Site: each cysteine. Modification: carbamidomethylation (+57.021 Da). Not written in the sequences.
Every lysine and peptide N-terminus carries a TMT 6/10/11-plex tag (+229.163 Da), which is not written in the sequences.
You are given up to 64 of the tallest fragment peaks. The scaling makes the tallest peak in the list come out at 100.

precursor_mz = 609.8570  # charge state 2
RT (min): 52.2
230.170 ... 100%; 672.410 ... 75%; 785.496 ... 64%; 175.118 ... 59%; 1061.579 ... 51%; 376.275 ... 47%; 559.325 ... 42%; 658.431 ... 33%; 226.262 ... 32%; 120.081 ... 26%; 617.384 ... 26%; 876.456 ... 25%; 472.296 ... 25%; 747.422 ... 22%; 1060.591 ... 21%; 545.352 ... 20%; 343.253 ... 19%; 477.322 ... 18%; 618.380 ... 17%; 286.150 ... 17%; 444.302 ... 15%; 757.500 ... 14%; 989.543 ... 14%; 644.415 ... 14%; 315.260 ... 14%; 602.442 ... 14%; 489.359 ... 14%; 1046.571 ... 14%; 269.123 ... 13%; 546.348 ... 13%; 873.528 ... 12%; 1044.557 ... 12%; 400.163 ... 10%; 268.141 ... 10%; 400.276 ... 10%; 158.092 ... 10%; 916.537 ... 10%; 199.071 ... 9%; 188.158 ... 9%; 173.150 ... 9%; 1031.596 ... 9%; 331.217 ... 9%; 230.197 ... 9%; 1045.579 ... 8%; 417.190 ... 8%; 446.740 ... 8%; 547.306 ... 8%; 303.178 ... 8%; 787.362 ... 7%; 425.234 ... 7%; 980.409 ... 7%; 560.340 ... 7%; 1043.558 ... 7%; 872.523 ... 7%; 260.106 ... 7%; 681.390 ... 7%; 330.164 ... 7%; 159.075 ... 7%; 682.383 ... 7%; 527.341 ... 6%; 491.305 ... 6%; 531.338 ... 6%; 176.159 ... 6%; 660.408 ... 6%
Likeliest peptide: LESLLMQR - 99%
Mods: only the fixed ones; Monoisotopic mass: 1217.7005 Da; Error: -0.8 ppm; Share of listed intensity explained: 49%; Cleavages seen: 7 of 7; Organism: Homo sapiens; Residues the ladder does not order: none
Annotation: 158.092 is y1-NH3, 175.118 is y1, 230.170 is cleaved tag, 286.150 is y2-NH3, 303.178 is y2, 315.260 is a1, 330.164 is ESL internal, 343.253 is b1, 417.190 is y3-NH3, 444.302 is a2, 472.296 is b2, 531.338 is a3, 547.306 is y4, 559.325 is b3, 644.415 is a4, 672.410 is b4, 747.422 is y6, 757.500 is a5, 785.496 is b5, 876.456 is y7, 916.537 is b6

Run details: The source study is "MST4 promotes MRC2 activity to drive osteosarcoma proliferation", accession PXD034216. Organism(s): Homo sapiens. Experimental condition: strain: SaOS-2; material: osteosarcoma cells; tmt mix: MST4 overexpression and empty vector control, three replicates each. The sample was digested using trypsin. For these measurements the instrument was Orbitrap Fusion and fragmentation was done by HCD.